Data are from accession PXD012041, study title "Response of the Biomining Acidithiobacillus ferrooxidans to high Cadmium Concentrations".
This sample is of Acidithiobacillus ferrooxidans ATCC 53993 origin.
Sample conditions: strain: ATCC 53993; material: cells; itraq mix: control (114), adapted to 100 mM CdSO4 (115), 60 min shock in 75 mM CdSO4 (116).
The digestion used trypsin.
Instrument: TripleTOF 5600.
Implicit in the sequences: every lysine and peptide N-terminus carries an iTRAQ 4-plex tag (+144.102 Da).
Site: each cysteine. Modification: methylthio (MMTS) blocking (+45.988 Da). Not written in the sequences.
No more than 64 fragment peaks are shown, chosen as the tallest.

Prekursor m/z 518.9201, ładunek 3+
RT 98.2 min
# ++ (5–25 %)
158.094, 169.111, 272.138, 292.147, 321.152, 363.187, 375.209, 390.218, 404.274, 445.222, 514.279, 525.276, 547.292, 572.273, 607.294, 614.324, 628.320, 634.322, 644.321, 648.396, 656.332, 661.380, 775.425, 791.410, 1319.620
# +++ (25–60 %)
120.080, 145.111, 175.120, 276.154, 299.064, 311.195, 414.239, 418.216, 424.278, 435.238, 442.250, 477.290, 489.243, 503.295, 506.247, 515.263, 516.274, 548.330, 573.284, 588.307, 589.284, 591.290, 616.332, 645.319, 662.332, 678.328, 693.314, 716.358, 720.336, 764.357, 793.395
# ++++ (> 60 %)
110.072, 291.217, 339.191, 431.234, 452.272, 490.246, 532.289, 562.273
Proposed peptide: M(ox)VDTALAMMGQAR
Match probability: 85%
Lower-ranked matches: MVDTALAM(ox)MGQAR, 15%
Localization is not certain.
Modifications: oxidation on M1; Error: -6.5 ppm; Share of listed intensity explained: 21%; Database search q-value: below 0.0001; Observed mass: 1553.738 Da; Order not shown by the fragments: V2-D3, G10-A12
Assigned peaks (first sequence):
562.273 → y5
431.234 → y4
678.328 → b5
589.284 → b4-H2O
506.247 → b3
175.120 → y1
145.111 → tag ion
764.357 → y7
693.314 → y6
292.147 → b1
607.294 → b4
158.094 → y1-NH3
791.410 → b6